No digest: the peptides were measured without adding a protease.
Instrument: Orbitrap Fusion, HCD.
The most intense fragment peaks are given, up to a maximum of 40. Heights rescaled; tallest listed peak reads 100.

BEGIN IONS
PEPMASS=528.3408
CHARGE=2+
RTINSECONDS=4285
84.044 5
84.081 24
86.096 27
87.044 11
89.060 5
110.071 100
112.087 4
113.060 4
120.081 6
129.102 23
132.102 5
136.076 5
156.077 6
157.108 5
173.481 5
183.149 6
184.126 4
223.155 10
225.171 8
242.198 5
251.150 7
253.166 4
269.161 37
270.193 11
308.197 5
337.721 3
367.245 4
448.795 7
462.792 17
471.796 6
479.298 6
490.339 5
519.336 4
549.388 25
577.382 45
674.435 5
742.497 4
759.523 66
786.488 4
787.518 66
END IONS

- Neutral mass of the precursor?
  Subtract 1.00728 from the m/z and multiply the result by 2: 1054.667 Da.

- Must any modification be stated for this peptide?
  Modifications to report: none.

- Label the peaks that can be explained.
  - y1 +I, 132.102
- y2 +H, 269.161
- y4 +PL, 479.298
- y7 +PPL, 786.488
- b2 +RL, 270.193
- b3 +P, 367.245
- b5 +PL, 577.382
- b6 +P, 674.435
- b6++, 337.721
- b7 +L, 787.518
- b8++ +H, 462.792
- y2-H2O, 251.150
- b2-NH3, 253.166
- a2, 242.198
- a5, 549.388
- a7, 759.523
- p-H2O++, 519.336
- internal-LPP, 308.197
- L/I immonium, 86.096
- H immonium, 110.071
- R-NH3 immonium, 112.087

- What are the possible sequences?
  RLPPLPLHI
Posterior probability: 99%
Close rivals: n/a

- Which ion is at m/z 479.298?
  Identity of m/z 479.298: y4 - the last 4 residues (PLHI), charge 1+.

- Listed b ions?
  b2, b3, b5, b6, b7 and b8.

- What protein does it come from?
  Phosphatase and actin regulator 4 (PHACTR4, Q8IZ21), residues 411 to 419.